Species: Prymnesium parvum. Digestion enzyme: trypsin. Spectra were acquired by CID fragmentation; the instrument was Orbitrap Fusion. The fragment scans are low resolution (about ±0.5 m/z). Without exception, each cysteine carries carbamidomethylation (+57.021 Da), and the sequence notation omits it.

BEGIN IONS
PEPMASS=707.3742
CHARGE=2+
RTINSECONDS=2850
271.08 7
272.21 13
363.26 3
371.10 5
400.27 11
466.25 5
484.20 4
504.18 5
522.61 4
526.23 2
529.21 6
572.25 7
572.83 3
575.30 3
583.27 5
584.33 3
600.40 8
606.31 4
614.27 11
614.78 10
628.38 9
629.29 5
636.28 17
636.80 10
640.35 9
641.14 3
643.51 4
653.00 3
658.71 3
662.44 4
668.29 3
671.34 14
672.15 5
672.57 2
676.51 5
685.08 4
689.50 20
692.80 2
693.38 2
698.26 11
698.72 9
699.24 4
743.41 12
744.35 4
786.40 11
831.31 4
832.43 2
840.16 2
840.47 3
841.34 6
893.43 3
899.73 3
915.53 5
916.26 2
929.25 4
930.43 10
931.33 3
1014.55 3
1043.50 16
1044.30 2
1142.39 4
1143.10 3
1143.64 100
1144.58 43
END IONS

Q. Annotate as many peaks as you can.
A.
m/z 272.21: y2
m/z 400.27: y3
m/z 529.21: y4
m/z 583.27: y5-NH3
m/z 600.40: y5
m/z 628.38: b6
m/z 629.29: b6+i
m/z 636.28: y11²⁺
m/z 671.34: y6
m/z 672.15: y6+i
m/z 698.26: precursor-H2O²⁺
m/z 743.41: b7
m/z 744.35: b7+i
m/z 786.40: y7
m/z 1014.55: b10
m/z 1143.64: y10
m/z 1144.58: y10+i

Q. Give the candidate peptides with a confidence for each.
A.
1. AAKPFLDAAEQPR | 0.99

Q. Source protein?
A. phosphoribosylformylglycinamidine synthase (AB1Y20_008975, A0AB34K323), residues 1163 to 1175.

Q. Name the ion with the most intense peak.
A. Peak m/z 1143.64 -> y10: the last 10 residues (PFLDAAEQPR), charge 1+.

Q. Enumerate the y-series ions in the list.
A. y2, y3, y4, y5, y6, y7, y10 and y11.

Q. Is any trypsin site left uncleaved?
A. Zero missed sites.